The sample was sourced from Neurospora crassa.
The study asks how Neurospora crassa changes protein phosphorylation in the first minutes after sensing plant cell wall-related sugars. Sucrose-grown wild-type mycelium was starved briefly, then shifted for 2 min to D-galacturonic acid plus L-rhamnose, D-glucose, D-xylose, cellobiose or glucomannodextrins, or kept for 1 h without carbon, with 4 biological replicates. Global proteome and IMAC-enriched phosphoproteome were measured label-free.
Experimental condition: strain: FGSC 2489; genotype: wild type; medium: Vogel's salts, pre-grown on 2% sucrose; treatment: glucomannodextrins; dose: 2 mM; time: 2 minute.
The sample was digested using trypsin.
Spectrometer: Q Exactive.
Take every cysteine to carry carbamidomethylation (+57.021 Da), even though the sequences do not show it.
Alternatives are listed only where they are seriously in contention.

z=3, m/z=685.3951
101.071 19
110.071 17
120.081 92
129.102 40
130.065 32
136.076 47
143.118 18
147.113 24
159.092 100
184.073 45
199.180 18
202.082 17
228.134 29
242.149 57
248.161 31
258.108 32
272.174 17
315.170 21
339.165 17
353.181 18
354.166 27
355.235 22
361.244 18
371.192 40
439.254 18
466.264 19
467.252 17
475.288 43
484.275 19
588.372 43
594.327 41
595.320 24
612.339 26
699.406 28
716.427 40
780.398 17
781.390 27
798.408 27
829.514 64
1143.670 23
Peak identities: {"147.113": "y(1) +K", "248.161": "y(2) +T", "361.244": "y(3) +L", "475.288": "y(4) +N", "588.372": "y(5) +L", "716.427": "y(6) +Q", "829.514": "y(7) +L", "1143.670": "y(10) +NSL", "258.108": "b(2) +QE", "371.192": "b(3) +L", "484.275": "b(4) +L", "612.339": "b(5) +Q", "798.408": "b(6) +W", "129.102": "y(1)-H2O", "699.406": "y(6)-NH3", "353.181": "b(3)-H2O", "354.166": "b(3)-NH3", "466.264": "b(4)-H2O", "467.252": "b(4)-NH3", "594.327": "b(5)-H2O", "780.398": "b(6)-H2O", "781.390": "b(6)-NH3", "101.071": "a(1)", "184.073": "int(NS-H2O)", "202.082": "int(NS)", "228.134": "int(IN)", "242.149": "int(LQ)", "355.235": "int(LLQ)", "159.092": "imm W"}
Proposed peptide: QELLQWINSLLQLNLTK (near certain)
PTMs: none; Matched intensity: 75%; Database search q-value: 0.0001; Protein's organism: Neurospora crassa